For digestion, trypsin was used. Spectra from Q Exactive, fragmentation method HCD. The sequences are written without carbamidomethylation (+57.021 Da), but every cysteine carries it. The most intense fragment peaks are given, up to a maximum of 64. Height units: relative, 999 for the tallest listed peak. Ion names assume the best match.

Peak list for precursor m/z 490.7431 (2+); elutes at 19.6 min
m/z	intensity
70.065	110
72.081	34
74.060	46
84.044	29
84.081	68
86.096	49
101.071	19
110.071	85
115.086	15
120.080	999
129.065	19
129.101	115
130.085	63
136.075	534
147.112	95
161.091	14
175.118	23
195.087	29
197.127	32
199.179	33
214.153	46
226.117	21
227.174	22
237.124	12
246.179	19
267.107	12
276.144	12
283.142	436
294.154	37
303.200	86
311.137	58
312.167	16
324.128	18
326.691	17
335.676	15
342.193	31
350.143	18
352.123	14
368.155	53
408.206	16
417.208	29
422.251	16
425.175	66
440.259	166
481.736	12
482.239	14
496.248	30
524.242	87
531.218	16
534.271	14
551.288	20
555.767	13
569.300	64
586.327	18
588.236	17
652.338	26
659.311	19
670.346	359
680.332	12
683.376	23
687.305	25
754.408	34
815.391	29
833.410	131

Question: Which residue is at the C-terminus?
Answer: That is lysine (K).

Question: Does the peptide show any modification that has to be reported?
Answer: No, nothing to report.

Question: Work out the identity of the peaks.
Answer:
147.112 → y1 +K
246.179 → y2 +V
303.200 → y3 +G
440.259 → y4 +H
569.300 → y5 +E
670.346 → y6 +T
335.676 → y6++
833.410 → y7 +Y
417.208 → y7++
311.137 → b2 +FY
368.155 → b6++
129.101 → y1-H2O
130.085 → y1-NH3
422.251 → y4-H2O
551.288 → y5-H2O
652.338 → y6-H2O
815.391 → y7-H2O
408.206 → y7-H2O++
283.142 → a2
481.736 → precursor-H2O++
195.087 → internal-HG
267.107 → internal-EH
294.154 → internal-HGV
324.128 → internal-EHG
425.175 → internal-TEHG
531.218 → internal-YTEH
72.081 → imm V
74.060 → imm T
84.044 → imm E-H2O
84.081 → imm K-NH3
110.071 → imm H
120.080 → imm F
136.075 → imm Y
482.239 → precursor-H2O++ M+1

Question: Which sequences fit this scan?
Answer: {"FYTEHGVK": "99%"}

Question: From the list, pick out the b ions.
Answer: b2 and b6.

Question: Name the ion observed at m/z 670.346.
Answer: m/z 670.346: y6, the last 6 residues (TEHGVK), charge 1+.

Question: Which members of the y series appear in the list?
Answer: y1, y2, y3, y4, y5, y6 and y7.